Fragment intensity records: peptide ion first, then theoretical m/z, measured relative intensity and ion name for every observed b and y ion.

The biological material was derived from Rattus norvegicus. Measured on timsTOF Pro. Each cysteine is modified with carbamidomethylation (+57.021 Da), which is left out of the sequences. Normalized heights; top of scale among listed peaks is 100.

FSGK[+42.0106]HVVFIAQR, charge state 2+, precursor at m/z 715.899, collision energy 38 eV
235.108 | 60 (b_2+); 374.215 | 52 (y_3+); 462.235 | 61 (b_4+)
487.299 | 50 (y_4+); 599.294 | 34 (b_5+); 634.367 | 22 (y_5+)
698.362 | 25 (b_6+); 733.436 | 100 (y_6+); 797.430 | 28 (b_7+)
832.504 | 65 (y_7+); 944.499 | 40 (b_8+); 969.563 | 66 (y_8+)
1057.583 | 11 (b_9+); 1139.668 | 5 (y_9+); 1196.690 | 5 (y_10+)
1283.722 | 10 (y_11+)

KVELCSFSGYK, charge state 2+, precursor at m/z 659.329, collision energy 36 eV
310.176 | 60 (y_2+); 367.198 | 100 (y_3+); 454.230 | 62 (y_4+)
601.298 | 53 (y_5+); 688.330 | 45 (y_6+); 717.360 | 15 (b_6+)
848.361 | 45 (y_7+); 864.428 | 31 (b_7+); 951.460 | 59 (b_8+)
961.445 | 26 (y_8+); 1008.482 | 67 (b_9+); 1090.487 | 51 (y_9+)
1189.556 | 51 (y_10+)

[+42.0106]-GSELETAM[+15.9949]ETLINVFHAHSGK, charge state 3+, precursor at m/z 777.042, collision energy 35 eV
316.114 | 52 (b_3+); 429.198 | 58 (b_4+); 555.296 | 86 (y_10++)
558.241 | 52 (b_5+); 636.321 | 29 (y_6+); 659.288 | 63 (b_6+)
726.883 | 35 (y_13++); 783.390 | 68 (y_7+); 835.920 | 32 (y_15++)
886.443 | 62 (y_16++); 950.965 | 100 (y_17++); 951.451 | 57 (b_17++)
1006.403 | 30 (b_9+); 1007.507 | 38 (y_18++); 1109.585 | 40 (y_10+)
1222.669 | 26 (y_11+)